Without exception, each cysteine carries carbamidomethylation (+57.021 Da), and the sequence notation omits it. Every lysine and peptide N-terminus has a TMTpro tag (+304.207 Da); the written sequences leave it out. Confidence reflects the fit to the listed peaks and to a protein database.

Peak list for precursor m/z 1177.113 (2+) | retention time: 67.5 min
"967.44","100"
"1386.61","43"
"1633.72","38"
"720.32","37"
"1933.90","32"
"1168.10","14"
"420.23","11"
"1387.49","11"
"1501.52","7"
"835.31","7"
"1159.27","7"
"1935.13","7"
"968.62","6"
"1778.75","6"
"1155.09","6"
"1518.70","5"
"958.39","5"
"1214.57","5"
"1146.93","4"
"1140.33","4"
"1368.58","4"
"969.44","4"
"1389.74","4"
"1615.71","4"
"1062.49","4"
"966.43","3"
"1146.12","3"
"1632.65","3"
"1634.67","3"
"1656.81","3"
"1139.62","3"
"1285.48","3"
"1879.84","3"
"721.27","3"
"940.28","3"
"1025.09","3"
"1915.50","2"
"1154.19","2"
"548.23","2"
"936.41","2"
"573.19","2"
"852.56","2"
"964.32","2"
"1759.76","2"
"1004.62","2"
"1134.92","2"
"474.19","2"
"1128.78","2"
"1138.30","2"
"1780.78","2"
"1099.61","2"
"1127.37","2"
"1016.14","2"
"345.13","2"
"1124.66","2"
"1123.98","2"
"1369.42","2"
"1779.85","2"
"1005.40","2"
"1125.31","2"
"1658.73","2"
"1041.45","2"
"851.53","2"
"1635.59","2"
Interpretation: N(deam)KDTGTYEDFVEGLR
Certainty: high, 99%
Other candidates: nothing close
Modifications: deamidation on N1
Elemental formula: C91[13C]14H163N21[15N]4O35
Share of listed intensity explained: 75%
Backbone bonds with an ion: 10 of 14
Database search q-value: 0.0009
Protein match: Myosin light chain 3 (MYL3, P08590)
Position in protein: 124-138
Measured neutral mass: 2352.211 Da
Residues the ladder does not order: G5-Y7, G13-R15
Labelled peaks: y3 at 345.13; b1 at 420.23; y4 at 474.19; y5 at 573.19; y6 at 720.32; y6 isotope at 721.27; y7 at 835.31; b2 at 852.56; y14-H2O++ at 958.39; y8 at 964.32; b3 or y14++ at 967.44; precursor-H2O++ at 1168.10; y11 at 1285.48; y12-H2O at 1368.58; y12-H2O isotope at 1369.42; y12 at 1386.61; y12 isotope at 1387.49; b7 at 1389.74; y13 at 1501.52; b8 at 1518.70; b9-H2O at 1615.71; b9 at 1633.72; b9 isotope at 1634.67; b10 at 1780.78; b11 at 1879.84; y14 at 1933.90

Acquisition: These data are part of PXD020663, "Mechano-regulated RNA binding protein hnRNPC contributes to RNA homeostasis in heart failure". The sample material stems from Homo sapiens. Proteolysis: trypsin. The instrument in this experiment was Orbitrap Fusion Lumos; ions were fragmented by CID. Low-resolution MS/MS; allow 0.5 m/z on fragment masses.